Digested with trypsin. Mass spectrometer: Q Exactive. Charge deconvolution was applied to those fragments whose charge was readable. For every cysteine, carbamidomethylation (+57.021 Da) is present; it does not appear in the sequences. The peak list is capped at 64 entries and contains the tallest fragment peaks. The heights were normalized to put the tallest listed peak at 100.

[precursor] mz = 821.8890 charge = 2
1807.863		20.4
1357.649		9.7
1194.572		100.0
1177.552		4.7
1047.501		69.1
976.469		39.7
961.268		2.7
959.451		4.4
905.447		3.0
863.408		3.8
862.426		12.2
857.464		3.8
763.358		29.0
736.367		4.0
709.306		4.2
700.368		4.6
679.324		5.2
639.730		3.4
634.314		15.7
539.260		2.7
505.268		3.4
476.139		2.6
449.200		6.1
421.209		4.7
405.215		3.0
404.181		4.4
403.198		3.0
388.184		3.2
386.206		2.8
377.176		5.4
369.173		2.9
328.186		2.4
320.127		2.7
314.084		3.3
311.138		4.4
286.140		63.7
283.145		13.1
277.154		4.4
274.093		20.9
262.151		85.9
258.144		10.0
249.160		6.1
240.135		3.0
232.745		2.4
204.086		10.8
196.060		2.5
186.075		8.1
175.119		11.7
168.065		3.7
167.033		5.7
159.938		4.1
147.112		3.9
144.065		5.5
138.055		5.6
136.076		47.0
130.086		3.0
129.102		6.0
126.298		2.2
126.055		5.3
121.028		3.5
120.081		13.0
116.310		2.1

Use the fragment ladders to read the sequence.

The precursor at m/z 821.8890 with charge 2+ has a neutral mass of 1641.763 Da.

Take water plus a proton (19.018) as the start and read the y series from the C-terminus:
y1 175.119: +156.101 = R
y2 262.151: +87.032 = S
y3 377.176: +115.025 = D
y4 505.268: +128.092 = K
y5 634.314: +129.046 = E
y6 763.358: +129.044 = E
y7 862.426: +99.068 = V
y8 976.469: +114.043 = N
y9 1047.501: +71.032 = A
y10 1194.572: +147.071 = F
From the end of the y ladder to the whole peptide (MH+): 448.20 = an open gap

b series, N-terminal end first, starting from the mass of a proton (1.007):
b(n) 286.140: +285.133 = a gap that may be E + R, or V + W (this step gives no order)
b(n) 449.200: +163.060 = Y

Combined: <gap 285.133>YFANVEEKDSR. These steps give only the mass of each gap.

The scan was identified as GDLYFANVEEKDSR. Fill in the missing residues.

285.133 = GDL (calculated 285.132)
Its calculated mass is 1641.763 Da, and the precursor gives 1641.763.

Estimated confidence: 99%
Explained peaks:
175.119,y1
262.151,y2
377.176,y3
505.268,y4
634.314,y5
763.358,y6
862.426,y7
976.469,y8
1047.501,y9
1194.572,y10
679.324,y11(2+)
286.140,b3
449.200,b4
1177.552,y10-NH3
258.144,a3
421.209,a4
249.160,int LY-CO
277.154,int LY
283.145,int YF-CO
311.138,int YF
120.081,F immonium
136.076,Y immonium